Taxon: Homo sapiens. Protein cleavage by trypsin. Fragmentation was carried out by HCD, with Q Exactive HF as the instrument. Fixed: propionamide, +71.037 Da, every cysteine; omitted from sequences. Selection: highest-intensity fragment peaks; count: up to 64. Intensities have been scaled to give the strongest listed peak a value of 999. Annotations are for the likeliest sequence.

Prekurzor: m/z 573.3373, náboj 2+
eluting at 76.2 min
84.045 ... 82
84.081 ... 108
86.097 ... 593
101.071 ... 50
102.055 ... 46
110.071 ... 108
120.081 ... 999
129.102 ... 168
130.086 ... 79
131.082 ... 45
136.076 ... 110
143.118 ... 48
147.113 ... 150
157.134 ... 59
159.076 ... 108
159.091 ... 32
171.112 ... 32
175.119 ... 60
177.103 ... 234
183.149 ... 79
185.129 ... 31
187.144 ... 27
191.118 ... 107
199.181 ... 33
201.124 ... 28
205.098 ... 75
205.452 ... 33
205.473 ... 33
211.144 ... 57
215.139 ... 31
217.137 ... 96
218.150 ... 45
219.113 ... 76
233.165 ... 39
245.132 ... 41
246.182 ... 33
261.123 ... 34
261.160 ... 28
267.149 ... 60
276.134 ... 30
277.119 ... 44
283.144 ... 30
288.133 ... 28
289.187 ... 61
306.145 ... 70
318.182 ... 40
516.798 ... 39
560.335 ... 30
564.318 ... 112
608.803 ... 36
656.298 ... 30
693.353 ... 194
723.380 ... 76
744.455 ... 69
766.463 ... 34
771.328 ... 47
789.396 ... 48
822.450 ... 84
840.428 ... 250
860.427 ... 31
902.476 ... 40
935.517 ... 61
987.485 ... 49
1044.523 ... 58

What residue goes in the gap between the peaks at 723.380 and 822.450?
For a gap of 99.070, the match is valine (V), with residue mass 99.068.

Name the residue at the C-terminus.
R = arginine.

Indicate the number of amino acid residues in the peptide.
Number of residues: 10.

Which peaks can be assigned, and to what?
84.045 (Q-17 immonium); 86.097 (L/I immonium); 101.071 (Q immonium); 136.076 (Y immonium); 175.119 (y1); 183.149 (a2); 211.144 (b2); 516.798 (y9^2+); 723.380 (y6); 822.450 (y7)

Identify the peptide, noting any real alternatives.
LPLVGQYSLR
Reliability: high, 85%
Other candidates: none of these, very low, 15%

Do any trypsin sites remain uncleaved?
The peptide contains none.

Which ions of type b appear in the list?
b2.

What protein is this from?
Cyclin-dependent kinase 10 (CDK10, Q15131), residues 269 to 278.

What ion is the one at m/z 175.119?
What appears at m/z 175.119 is y1, namely the last residue (R), charge 1+.